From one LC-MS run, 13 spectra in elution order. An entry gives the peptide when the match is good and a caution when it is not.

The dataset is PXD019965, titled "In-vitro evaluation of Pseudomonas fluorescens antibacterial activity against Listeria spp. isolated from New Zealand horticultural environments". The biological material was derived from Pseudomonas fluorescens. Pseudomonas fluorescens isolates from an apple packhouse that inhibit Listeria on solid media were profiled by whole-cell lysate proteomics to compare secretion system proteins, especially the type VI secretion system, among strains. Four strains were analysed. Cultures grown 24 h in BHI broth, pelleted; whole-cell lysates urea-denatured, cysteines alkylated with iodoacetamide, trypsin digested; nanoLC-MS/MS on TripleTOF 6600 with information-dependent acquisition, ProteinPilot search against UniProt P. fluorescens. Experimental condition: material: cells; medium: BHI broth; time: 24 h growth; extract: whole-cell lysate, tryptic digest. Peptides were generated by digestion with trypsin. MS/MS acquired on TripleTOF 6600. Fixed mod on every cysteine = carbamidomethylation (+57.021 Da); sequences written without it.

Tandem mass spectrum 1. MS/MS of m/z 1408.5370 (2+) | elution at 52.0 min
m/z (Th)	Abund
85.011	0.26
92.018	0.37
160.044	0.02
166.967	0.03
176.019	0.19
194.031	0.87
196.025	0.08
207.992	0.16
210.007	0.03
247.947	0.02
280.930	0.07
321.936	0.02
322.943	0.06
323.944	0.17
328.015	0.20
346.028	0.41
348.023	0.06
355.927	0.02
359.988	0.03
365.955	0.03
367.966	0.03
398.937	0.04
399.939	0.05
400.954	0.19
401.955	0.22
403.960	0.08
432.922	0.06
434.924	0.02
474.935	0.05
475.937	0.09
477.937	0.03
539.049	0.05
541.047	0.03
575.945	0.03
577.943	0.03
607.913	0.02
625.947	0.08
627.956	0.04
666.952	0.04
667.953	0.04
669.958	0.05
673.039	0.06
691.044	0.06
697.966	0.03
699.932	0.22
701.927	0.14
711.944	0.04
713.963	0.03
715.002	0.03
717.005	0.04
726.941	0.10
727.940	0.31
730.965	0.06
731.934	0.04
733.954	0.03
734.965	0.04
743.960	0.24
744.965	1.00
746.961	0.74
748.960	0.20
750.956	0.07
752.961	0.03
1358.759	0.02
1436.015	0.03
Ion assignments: no assignments
Proposed peptide: no reliable match
Measured neutral mass: 2815.059 Da

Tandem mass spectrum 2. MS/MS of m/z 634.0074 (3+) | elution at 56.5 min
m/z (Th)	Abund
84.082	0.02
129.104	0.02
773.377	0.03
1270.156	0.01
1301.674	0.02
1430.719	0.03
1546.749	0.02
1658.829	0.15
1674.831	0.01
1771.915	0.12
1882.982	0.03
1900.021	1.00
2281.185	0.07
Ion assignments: 1301.674 is y12+, 1430.719 is y13+ +E, 773.377 is y14++ +D, 1658.829 is y15+ +L, 1771.915 is y16+ +L, 1900.021 is p+, 84.082 is immonium K-NH3
Proposed peptide: KLLDEGRAGENCGVLLR [probable]
Elemental formula: C79H138N26O26S | Theoretical neutral mass: 1898.9996 Da | Explained intensity: 89% | Backbone bonds with an ion: 5 of 16 | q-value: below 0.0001 | Measured neutral mass: 1899.000 Da

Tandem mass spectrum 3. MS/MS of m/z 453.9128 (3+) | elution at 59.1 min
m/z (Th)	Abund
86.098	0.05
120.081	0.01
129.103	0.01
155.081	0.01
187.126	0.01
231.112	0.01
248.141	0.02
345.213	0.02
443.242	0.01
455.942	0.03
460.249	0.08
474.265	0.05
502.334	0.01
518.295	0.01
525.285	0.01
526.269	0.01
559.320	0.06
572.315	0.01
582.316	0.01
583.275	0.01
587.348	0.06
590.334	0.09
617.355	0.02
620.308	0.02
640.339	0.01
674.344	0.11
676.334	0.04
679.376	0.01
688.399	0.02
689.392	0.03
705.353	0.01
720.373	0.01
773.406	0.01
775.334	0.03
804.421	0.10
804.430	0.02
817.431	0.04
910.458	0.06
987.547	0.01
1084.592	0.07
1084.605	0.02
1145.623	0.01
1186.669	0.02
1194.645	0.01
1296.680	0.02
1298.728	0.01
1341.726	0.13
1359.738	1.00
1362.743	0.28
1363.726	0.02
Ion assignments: 502.334 is y4+, 617.355 is y5+ +D, 688.399 is y6+ +A, 817.431 is y7+ +E, 987.547 is y9+ +GI, 1084.605 is y10+ +P, 129.103 is y1-H2O+, 525.285 is b5-H2O+, 526.269 is b5-NH3+, 248.141 is a2+, 86.098 is immonium L/I, 120.081 is immonium F
Proposed peptide: QFPGIEADLKNK [probable]
Elemental formula: C61H98N16O19 | Theoretical neutral mass: 1358.7194 Da | Explained intensity: 9% | Backbone bonds with an ion: 6 of 11 | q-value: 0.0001 | Measured neutral mass: 1358.717 Da

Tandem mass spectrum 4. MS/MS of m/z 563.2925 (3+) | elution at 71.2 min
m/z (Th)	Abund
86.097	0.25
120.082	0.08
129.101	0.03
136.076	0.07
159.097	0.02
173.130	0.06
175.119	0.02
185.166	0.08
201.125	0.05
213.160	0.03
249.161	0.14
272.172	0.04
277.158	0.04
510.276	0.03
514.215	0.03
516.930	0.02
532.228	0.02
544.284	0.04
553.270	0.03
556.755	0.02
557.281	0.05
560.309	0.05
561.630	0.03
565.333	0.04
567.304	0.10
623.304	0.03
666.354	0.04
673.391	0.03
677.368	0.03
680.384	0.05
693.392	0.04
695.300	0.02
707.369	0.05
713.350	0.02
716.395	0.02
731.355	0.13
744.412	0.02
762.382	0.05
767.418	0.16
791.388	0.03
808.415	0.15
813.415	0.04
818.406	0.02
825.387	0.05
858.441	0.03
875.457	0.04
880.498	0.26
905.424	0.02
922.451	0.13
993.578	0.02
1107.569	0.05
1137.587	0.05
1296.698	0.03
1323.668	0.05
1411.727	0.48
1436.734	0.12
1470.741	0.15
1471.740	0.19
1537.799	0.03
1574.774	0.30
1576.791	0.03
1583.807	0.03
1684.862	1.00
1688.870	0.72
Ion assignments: 175.119 is y1+ +R, 272.172 is y2+ +P, 510.276 is y4+ +HT, 567.304 is y5+ +G, 680.384 is y6+ +L, 767.418 is y7+ +S, 880.498 is y8+ +L, 993.578 is y9+ +I, 1296.698 is y12+ +SDT, 1411.727 is y13+ +D, 1574.774 is y14+ +Y, 277.158 is b2+ +IY, 695.300 is b6+, 249.161 is a2+, 557.281 is p-H2O+++, 86.097 is immonium L/I, 136.076 is immonium Y
Proposed peptide: IYDSDTILSLGHTPR [confident]
Elemental formula: C74H118N20O25 | Theoretical neutral mass: 1686.8577 Da | Explained intensity: 34% | Backbone bonds with an ion: 11 of 14 | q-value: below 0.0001 | Measured neutral mass: 1686.856 Da

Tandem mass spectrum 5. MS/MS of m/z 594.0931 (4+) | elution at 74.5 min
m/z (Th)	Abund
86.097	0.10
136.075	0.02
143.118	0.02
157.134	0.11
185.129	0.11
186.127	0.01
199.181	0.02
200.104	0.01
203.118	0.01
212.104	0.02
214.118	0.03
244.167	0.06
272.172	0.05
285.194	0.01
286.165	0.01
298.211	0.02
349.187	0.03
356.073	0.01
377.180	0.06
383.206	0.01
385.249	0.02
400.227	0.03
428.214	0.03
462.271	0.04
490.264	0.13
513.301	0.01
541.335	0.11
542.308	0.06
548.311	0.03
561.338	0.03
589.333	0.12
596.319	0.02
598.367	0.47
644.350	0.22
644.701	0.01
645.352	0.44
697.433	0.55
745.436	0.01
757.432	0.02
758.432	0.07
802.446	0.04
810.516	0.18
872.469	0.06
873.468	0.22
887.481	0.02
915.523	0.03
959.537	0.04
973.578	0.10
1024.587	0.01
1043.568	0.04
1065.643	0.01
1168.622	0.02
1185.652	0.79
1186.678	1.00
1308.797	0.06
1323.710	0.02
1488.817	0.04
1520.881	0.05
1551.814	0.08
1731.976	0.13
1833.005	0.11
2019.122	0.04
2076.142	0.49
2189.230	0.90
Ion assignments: 244.167 is y2+ +PK, 1308.797 is y12+, 1520.881 is y14+ +PD, 1731.976 is y16+ +PN, 1833.005 is y17+ +T, 644.701 is y18+++ +V, 2019.122 is y19+ +S, 2076.142 is y20+ +G, 2189.230 is y21+ +L, 185.129 is b2+ +AL, 298.211 is b3+ +L, 541.335 is b6+ +GSV, 157.134 is a2+, 86.097 is immonium L/I
Proposed peptide: ALLGSVTPNPDKRPIALSIGEPK [probable]
Elemental formula: C106H181N29O32 | Theoretical neutral mass: 2372.3427 Da | Explained intensity: 30% | Backbone bonds with an ion: 9 of 22 | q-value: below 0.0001 | Measured neutral mass: 2372.343 Da
Probably mixed in: AAGIDIPFPQR, charge 2, m/z 592.82; its peaks: 200.104 is b3+, 400.227 is y3+, 428.214 is b5+, 644.350 is y5+, 757.432 is y6+

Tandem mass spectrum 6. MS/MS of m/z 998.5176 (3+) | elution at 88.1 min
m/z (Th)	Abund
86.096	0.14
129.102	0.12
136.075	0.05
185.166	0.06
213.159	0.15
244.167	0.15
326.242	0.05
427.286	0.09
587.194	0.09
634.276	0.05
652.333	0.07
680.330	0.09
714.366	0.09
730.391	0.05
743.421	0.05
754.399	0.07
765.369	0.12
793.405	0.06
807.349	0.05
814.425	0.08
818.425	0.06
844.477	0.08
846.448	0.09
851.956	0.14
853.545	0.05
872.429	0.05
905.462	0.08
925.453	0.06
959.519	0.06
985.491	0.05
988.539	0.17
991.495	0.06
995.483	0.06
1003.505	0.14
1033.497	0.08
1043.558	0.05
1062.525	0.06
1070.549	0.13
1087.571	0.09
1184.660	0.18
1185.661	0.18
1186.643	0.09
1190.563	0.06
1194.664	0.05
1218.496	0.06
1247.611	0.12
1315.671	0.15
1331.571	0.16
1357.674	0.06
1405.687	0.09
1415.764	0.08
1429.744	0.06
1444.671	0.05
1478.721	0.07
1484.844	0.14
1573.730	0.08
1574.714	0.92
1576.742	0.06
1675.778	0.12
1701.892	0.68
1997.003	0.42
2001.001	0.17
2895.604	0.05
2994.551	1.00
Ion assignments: 244.167 is y5++, 844.477 is y8+ +NDK, 959.519 is y9+ +D, 1087.571 is y10+ +Q, 1186.643 is y11+ +V, 1478.721 is y13+ +EY, 905.462 is y16++ +PFS, 853.545 is b8+, 427.286 is b8++, 1184.660 is b11+ +ESD, 129.102 is y1-H2O+, 1070.549 is y10-NH3+, 814.425 is b15-NH3++, 86.096 is immonium L/I, 136.075 is immonium Y, 1185.661 is b11+ isotope
Proposed peptide: ISLGIKQLESDPFSEYVQDNDKGAIVK [probable]
Elemental formula: C133H213N33O45 | Theoretical neutral mass: 2992.5393 Da | Explained intensity: 20% | Backbone bonds with an ion: 8 of 26 | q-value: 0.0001 | Measured neutral mass: 2992.531 Da

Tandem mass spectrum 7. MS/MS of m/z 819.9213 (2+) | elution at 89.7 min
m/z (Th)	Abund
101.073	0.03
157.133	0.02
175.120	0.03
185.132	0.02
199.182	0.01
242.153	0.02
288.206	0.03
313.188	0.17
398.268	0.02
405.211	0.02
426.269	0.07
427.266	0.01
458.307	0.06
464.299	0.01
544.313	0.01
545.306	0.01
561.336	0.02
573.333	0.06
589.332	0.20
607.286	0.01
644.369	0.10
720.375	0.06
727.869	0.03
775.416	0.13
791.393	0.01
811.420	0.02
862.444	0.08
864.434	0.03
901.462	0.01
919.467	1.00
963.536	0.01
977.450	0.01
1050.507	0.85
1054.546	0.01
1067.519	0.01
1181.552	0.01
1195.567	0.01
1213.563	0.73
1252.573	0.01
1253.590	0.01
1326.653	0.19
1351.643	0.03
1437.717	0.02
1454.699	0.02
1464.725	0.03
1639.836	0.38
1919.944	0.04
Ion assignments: 175.120 is y1+ +R, 288.206 is y2+ +I, 458.307 is y4+ +AV, 573.333 is y5+ +D, 644.369 is y6+ +A, 775.416 is y7+ +M, 862.444 is y8+ +S, 919.467 is y9+ +G, 1050.507 is y10+ +M, 1213.563 is y11+ +Y, 607.286 is y11++, 1326.653 is y12+ +L, 1454.699 is y13+ +Q, 727.869 is y13++, 185.132 is b2+ +AI, 313.188 is b3+ +Q, 426.269 is b4+ +L, 589.332 is b5+ +Y, 720.375 is b6+ +M, 864.434 is b8+ +GS, 1181.552 is b11+ +MAD, 1252.573 is b12+ +A, 1351.643 is b13+ +V, 1464.725 is b14+ +I, 901.462 is y9-H2O+, 1195.567 is y11-H2O+, 977.450 is b9-H2O+, 157.133 is a2+, 561.336 is a5+, 811.420 is p-NH3++, 405.211 is QLY internal, 101.073 is immonium Q
Proposed peptide: AIQLYMGSMADAVIR [confident]
Elemental formula: C71H119N19O21S2 | Theoretical neutral mass: 1637.8269 Da | Explained intensity: 87% | Backbone bonds with an ion: 13 of 14 | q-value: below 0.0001 | Measured neutral mass: 1637.828 Da

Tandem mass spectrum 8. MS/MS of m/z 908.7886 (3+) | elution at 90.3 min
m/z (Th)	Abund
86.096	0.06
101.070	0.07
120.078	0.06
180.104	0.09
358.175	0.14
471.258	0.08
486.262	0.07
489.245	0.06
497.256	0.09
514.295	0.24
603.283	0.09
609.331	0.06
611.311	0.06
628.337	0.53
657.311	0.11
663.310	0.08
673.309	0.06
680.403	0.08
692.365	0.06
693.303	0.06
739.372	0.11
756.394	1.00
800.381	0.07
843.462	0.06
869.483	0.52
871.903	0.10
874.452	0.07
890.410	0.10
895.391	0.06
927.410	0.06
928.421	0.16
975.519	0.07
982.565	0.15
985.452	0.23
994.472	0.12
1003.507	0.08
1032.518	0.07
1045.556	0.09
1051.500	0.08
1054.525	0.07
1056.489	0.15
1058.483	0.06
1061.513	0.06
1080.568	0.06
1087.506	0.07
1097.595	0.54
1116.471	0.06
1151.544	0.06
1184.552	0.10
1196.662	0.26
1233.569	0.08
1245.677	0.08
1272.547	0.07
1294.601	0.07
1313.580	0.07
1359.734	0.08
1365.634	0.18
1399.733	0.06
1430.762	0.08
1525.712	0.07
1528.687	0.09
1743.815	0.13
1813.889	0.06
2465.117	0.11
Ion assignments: 514.295 is y4+, 628.337 is y5+ +N, 756.394 is y6+ +Q, 869.483 is y7+ +L, 982.565 is y8+ +I, 1097.595 is y9+ +D, 1196.662 is y10+ +V, 1359.734 is y11+ +Y, 1430.762 is y12+ +A, 358.175 is b4+, 471.258 is b5+ +I, 1294.601 is b12+, 1365.634 is b13+ +A, 1528.687 is b14+ +Y, 871.903 is b16++ +VD, 928.421 is b17++ +I, 611.311 is y5-NH3+, 739.372 is y6-NH3+, 1080.568 is y9-NH3+, 86.096 is immonium L/I, 101.070 is immonium Q, 120.078 is immonium F
Proposed peptide: ASQAIMACGEKFAYVDILQNPEIR [probable]
Elemental formula: C119H190N32O37S2 | Theoretical neutral mass: 2723.3411 Da | Explained intensity: 58% | Backbone bonds with an ion: 11 of 23 | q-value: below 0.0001 | Measured neutral mass: 2723.344 Da

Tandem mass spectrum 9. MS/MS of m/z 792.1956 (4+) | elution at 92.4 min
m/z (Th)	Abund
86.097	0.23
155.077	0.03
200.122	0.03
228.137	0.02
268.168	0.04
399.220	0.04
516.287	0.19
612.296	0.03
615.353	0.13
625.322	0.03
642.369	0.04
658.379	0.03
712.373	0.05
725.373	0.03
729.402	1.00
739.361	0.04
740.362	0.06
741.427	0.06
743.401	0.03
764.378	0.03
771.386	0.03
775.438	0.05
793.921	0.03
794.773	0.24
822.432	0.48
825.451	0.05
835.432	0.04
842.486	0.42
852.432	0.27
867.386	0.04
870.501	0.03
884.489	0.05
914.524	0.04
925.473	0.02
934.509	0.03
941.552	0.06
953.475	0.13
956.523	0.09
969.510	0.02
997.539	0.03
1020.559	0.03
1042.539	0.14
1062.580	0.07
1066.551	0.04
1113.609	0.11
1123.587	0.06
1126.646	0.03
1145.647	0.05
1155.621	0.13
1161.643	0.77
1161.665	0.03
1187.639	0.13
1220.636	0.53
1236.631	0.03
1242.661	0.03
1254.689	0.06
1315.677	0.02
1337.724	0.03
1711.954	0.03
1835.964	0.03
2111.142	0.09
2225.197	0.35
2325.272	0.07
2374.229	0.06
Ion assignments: 516.287 is y4+, 615.353 is y5+ +V, 729.402 is y6+ +N, 842.486 is y7+ +I, 941.552 is y8+ +V, 1126.646 is y10+ +AN, 1711.954 is y15+, 956.523 is y17++ +TV, 870.501 is b8+, 1042.539 is b10+ +GD, 1155.621 is b11+ +I, 1254.689 is b12+ +V, 642.369 is b18+++, 1020.559 is b19++ +D, 2111.142 is b20+ +A, 2225.197 is b21+ +N, 775.438 is b22+++ +V, 712.373 is y6-NH3+, 825.451 is y7-NH3+, 997.539 is y18-NH3++, 1337.724 is b13-H2O+, 86.097 is immonium L/I
Proposed peptide: LSELAKVEGDIVTVQTLKDANVINVNVQR [probable]
Elemental formula: C137H237N39O46 | Theoretical neutral mass: 3164.7405 Da | Explained intensity: 45% | Backbone bonds with an ion: 13 of 28 | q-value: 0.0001 | Measured neutral mass: 3164.753 Da

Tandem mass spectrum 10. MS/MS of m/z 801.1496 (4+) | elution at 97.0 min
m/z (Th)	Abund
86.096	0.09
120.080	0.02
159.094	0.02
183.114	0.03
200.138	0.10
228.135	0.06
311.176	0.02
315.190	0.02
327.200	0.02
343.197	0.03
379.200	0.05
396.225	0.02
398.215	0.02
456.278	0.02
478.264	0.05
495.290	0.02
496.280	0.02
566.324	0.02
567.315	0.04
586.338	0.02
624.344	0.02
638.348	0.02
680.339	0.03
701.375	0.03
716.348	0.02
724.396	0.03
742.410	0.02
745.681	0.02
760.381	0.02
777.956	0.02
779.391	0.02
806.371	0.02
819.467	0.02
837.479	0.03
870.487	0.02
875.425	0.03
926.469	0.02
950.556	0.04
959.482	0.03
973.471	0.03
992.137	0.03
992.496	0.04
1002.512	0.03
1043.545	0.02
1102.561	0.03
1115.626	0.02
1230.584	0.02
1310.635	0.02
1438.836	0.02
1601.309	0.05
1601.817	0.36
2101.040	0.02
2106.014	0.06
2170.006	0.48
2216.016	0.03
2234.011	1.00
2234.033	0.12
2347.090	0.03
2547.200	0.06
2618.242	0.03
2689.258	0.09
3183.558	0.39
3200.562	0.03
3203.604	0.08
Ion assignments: 2234.011 is y19+, 2347.090 is y20+ +I, 1230.584 is y21++ +L, 2547.200 is y22+ +S, 2618.242 is y23+ +A, 2689.258 is y24+ +A, 992.137 is y27+++ +VSV, 228.135 is b2+ +QV, 327.200 is b3+ +V, 742.410 is b8+, 2170.006 is y19-CH4SO+, 2216.016 is y19-H2O+, 396.225 is b4-H2O+, 495.290 is b5-H2O+, 496.280 is b5-NH3+, 566.324 is b6-H2O+, 567.315 is b6-NH3+, 638.348 is b7-NH3+, 724.396 is b8-H2O+, 837.479 is b9-H2O+, 950.556 is b10-H2O+, 200.138 is a2+, 343.197 is AASL internal, 86.096 is immonium L/I, 120.080 is immonium F
Proposed peptide: QVVSVAASLIPFLEHDDANRALM[Oxidation]GSNM[Oxidation]QR [probable]
Elemental formula: C135H221N41O45S2 | Theoretical neutral mass: 3200.5707 Da | Explained intensity: 55% | Backbone bonds with an ion: 8 of 28 | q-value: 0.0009 | Measured neutral mass: 3200.569 Da

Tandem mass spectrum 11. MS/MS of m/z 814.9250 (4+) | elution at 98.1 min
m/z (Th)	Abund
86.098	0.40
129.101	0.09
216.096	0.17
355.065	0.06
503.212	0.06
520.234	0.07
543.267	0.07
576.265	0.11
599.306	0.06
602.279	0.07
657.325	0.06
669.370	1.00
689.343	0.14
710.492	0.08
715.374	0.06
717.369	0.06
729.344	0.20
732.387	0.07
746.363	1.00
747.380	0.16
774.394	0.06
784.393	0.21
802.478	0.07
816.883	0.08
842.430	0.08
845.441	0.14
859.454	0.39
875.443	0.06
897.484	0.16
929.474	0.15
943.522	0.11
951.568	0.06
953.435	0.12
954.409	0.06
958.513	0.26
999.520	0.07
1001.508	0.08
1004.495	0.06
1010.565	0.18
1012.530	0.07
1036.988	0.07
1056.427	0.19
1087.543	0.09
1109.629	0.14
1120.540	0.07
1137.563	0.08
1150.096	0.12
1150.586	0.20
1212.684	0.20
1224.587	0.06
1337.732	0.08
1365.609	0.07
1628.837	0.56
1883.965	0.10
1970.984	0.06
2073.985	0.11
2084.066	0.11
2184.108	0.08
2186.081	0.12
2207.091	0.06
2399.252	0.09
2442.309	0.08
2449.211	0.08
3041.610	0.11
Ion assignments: 576.265 is y5+, 689.343 is y6+ +L, 746.363 is y7+ +G, 859.454 is y8+ +I, 958.513 is y9+ +V, 1120.540 is y20++, 747.380 is y20+++, 3041.610 is y28+, 216.096 is b2+ +SQ, 1036.988 is b19++, 2186.081 is b20+ +L, 1150.096 is b21++ +I, 729.344 is y7-NH3+, 842.430 is y8-NH3+, 1628.837 is p++, 86.098 is immonium L/I
Proposed peptide: SQPAPLNLPVPPHTYETDDLIVIGLDKENA [probable]
Elemental formula: C146H230N36O48 | Theoretical neutral mass: 3255.6663 Da | Explained intensity: 42% | Backbone bonds with an ion: 9 of 29 | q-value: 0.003 | Measured neutral mass: 3255.671 Da

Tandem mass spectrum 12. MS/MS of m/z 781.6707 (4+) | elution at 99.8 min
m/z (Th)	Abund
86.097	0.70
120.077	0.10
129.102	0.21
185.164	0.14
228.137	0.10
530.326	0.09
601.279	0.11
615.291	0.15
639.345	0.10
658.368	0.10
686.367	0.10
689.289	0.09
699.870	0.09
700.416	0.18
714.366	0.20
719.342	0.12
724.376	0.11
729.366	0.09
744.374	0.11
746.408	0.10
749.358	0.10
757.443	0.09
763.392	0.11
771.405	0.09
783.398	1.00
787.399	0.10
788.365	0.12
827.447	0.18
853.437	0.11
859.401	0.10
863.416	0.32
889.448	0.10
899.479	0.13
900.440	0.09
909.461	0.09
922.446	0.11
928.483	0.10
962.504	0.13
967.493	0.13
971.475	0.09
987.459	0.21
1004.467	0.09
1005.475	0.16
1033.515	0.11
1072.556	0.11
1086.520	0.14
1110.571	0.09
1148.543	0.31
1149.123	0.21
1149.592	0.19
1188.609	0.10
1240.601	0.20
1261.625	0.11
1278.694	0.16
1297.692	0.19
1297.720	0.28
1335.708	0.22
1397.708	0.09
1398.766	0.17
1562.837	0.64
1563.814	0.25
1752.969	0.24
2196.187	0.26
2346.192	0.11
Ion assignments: 530.326 is y4+, 1072.556 is y9+, 1297.720 is y11+ +PK, 1398.766 is y12+ +T, 699.870 is y12++, 1752.969 is y15+ +QII, 2196.187 is y20+, 1149.123 is y21++ +T, 601.279 is b6+, 714.366 is b7+ +L, 827.447 is b8+ +I, 928.483 is b9+ +T, 1297.692 is b25++, 967.493 is b10-H2O+, 1240.601 is b13-H2O+, 185.164 is a2+, 686.367 is a7+, 86.097 is immonium L/I
Proposed peptide: LVDASDLITGDASLQIITPKDQEGLEIIR [probable]
Elemental formula: C136H231N35O48 | Theoretical neutral mass: 3122.6711 Da | Explained intensity: 32% | Backbone bonds with an ion: 9 of 28 | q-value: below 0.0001 | Measured neutral mass: 3122.654 Da

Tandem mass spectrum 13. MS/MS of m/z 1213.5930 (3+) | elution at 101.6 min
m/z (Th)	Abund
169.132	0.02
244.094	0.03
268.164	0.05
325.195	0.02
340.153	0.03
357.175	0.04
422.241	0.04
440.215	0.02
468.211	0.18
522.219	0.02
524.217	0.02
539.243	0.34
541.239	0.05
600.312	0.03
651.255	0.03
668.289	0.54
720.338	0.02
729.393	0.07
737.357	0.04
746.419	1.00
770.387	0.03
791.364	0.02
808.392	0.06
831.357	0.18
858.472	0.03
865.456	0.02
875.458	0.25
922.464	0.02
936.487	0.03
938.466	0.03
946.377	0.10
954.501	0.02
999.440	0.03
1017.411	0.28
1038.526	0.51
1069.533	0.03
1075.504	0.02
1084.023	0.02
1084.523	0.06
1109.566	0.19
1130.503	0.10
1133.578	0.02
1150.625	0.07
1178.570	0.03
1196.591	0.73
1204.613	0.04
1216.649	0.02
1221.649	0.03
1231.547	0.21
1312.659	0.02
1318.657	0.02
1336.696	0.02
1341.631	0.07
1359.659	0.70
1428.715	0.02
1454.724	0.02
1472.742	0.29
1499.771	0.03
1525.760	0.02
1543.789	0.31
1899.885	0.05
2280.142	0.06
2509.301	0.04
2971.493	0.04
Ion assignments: 422.241 is y3+ +FQK, 268.164 is y4++ +L, 746.419 is y6+ +PN, 875.458 is y7+ +E, 1038.526 is y8+ +Y, 1109.566 is y9+ +A, 1196.591 is y10+ +S, 1472.742 is y12+ +LY, 1543.789 is y13+ +A, 1204.613 is y21++, 2509.301 is y22+ +T, 2971.493 is y26+, 340.153 is b3+ +[Gln->pyro-Glu]-QLD, 468.211 is b4+ +Q, 539.243 is b5+ +A, 668.289 is b6+ +E, 831.357 is b7+ +Y, 946.377 is b8+ +D, 1017.411 is b9+ +A, 1130.503 is b10+ +L, 1231.547 is b11+ +T, 1359.659 is b12+ +K, 1899.885 is b17+, 1084.023 is b20++ +PVA, 2280.142 is b21+ +L, 729.393 is y6-NH3+, 1178.570 is y10-H2O+, 1454.724 is y12-H2O+, 1525.760 is y13-H2O+, 522.219 is b5-NH3+, 651.255 is b6-NH3+, 1341.631 is b12-H2O+, 720.338 is b13-NH3++, 1075.504 is b20-NH3++, 440.215 is a4+, 244.094 is DQ internal, 357.175 is LDQ internal, 541.239 is PSQNN internal, 600.312 is PNLFQ internal
Proposed peptide: [Gln->pyro-Glu]-QLDQAEYDALTKPSQNNPVALYSAYEPNLFQK [confident]
Elemental formula: C164H244N40O54 | Theoretical neutral mass: 3637.7577 Da | Explained intensity: 90% | Backbone bonds with an ion: 21 of 31 | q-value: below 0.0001 | Measured neutral mass: 3637.757 Da